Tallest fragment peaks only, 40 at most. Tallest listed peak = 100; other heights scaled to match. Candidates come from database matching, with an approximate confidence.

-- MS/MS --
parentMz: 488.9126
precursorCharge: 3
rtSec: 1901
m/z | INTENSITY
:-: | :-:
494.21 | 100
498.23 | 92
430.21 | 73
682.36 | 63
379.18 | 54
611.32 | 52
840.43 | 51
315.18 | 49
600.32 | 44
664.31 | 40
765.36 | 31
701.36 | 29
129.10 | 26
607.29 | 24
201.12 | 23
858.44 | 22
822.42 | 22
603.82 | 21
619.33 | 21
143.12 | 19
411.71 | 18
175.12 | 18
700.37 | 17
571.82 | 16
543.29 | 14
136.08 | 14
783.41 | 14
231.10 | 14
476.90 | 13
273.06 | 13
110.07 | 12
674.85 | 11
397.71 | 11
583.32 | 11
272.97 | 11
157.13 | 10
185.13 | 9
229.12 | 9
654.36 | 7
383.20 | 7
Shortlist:
- EETRLATGLDGM[Oxidation]R 99%
PTMs: oxidation on M12 | Mass error: +8.3 ppm | Bonds covered: 7 of 12 | Protein match: Opioid-binding protein/cell adhesion molecule (OPCML, Q14982) | Protein positions: 259-271 | Taxon: Homo sapiens
Identified fragments: 175.12 = y1; 379.18 = y3; 494.21 = y4; 607.29 = y5; 664.31 = y6; 765.36 = y7; 603.82 = y11++; 700.37 = b6; 858.44 = b8; 315.18 = y3-CH4SO; 430.21 = y4-CH4SO; 543.29 = y5-CH4SO; 600.32 = y6-CH4SO; 701.36 = y7-CH4SO; 571.82 = y11-CH4SO++; 498.23 = b4-H2O; 611.32 = b5-H2O; 682.36 = b6-H2O; 783.41 = b7-H2O; 840.43 = b8-H2O; 231.10 = a2; 157.13 = int(LA-CO); 185.13 = int(LA); 201.12 = int(LD-CO); 229.12 = int(LD)

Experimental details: Taxon: Homo sapiens. Digestion: trypsin. Peptide fragmentation: HCD.